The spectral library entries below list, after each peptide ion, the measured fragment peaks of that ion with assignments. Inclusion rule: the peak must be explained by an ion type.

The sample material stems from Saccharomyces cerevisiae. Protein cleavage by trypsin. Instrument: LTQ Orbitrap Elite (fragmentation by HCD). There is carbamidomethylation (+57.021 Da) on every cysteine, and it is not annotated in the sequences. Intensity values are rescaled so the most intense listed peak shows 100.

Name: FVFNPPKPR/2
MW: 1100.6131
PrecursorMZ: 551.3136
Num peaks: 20
120.080 17 F immonium
219.149 71 a2
247.144 51 b2
262.117 19 FN internal
272.173 8 y2
297.690 29 y5^2
346.201 4 y6-17^2
354.712 11 y6^2
394.214 14 b3
419.734 8 y7-17^2
428.246 36 y7^2
477.782 11 y8^2
491.230 4 b4-17
497.323 11 y4
508.260 8 b4
542.802 8 p-17^2
594.373 100 y5
708.415 27 y6
838.456 16 y7-17
855.484 66 y7
Estimated probability: 99%

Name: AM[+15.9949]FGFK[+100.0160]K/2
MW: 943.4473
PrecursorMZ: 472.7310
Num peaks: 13
129.103 4 y1-18
147.113 4 y1
155.082 8 b2-64
219.080 43 b2
357.211 2 y2-18
366.149 5 b3
375.226 7 y2
405.216 4 y6-64^2
437.213 14 y6^2
440.732 41 p-64^2
522.294 7 y3
579.314 28 y4
726.383 100 y5
Estimated probability: 99%